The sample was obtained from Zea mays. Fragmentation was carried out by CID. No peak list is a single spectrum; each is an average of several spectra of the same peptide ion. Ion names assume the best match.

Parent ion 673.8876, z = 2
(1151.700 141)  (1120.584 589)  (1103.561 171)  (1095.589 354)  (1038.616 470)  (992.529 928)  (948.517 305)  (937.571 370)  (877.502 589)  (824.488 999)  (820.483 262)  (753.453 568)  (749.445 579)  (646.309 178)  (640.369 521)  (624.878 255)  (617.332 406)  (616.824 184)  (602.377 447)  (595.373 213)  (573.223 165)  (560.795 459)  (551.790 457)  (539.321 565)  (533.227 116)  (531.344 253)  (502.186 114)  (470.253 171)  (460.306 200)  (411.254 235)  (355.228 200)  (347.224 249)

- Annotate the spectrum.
  347.224 y3 +ISK
460.306 y4 +I
531.344 y5 +A
602.377 y6 +A
749.445 y7 +F
820.483 y8 +A
877.502 y9 +G
992.529 y10 +D
1120.584 y11 +Q
560.795 y11^2+
617.332 y12^2+ +L
355.228 b3 +LLQ
470.253 b4 +D
1103.561 y11-NH3
551.790 y11-H2O^2+
1095.589 b11-H2O

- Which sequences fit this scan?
  LLQDGAFAAIISK (99%)

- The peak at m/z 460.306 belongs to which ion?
  m/z 460.306 is identified as y4, representing the last 4 residues (IISK), charge 1+.

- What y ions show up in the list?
  y3, y4, y5, y6, y7, y8, y9, y10, y11 and y12.

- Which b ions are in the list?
  b3 and b4.